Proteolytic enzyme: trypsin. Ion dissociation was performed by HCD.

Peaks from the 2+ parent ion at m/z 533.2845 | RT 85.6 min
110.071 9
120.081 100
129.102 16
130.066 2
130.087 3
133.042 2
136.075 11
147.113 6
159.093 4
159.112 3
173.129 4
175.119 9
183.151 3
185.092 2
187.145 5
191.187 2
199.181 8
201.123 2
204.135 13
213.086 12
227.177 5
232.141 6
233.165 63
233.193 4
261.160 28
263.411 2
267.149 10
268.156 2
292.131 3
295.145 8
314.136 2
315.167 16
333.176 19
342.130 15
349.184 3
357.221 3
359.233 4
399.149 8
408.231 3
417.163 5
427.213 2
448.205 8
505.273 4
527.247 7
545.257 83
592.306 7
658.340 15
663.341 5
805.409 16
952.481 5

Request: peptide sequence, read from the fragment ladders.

The neutral mass is 1064.554 Da for the 2+ precursor at m/z 533.2845.

y ladder (C-terminus first), start = water + proton (19.018):
y1 147.113: +128.095 = K
y2 204.135: +57.022 = G
y3 333.176: +129.041 = E
y4 448.205: +115.029 = D
y5 545.257: +97.052 = P
y6 658.340: +113.083 = L/I
y7 805.409: +147.069 = F
y8 952.481: +147.072 = F
From the end of the y ladder to the whole peptide (MH+): 113.08 = L/I

b series read N-terminus first; origin at a proton (1.007):
b2 261.160: +260.153 = possibly F + L/I
b3 408.231: +147.071 = F

The matched peptide reads IFFLPDEGK and has a calculated mass of 1064.554 Da. Telling L from I takes more than these masses.

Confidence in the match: 99%
Ions assigned:
y1 147.113
y2 204.135
y3 333.176
y4 448.205
y5 545.257
y6 658.340
y7 805.409
y8 952.481
b2 261.160
b3 408.231
y1-H2O 129.102
y1-NH3 130.087
y3-H2O 315.167
y5-H2O 527.247
a2 233.165
int(PD-CO) 185.092
int(PD) 213.086
int(FF-CO) 267.149
int(FF) 295.145
int(PDE) 342.130
int(PDEG) 399.149
imm(F) 120.081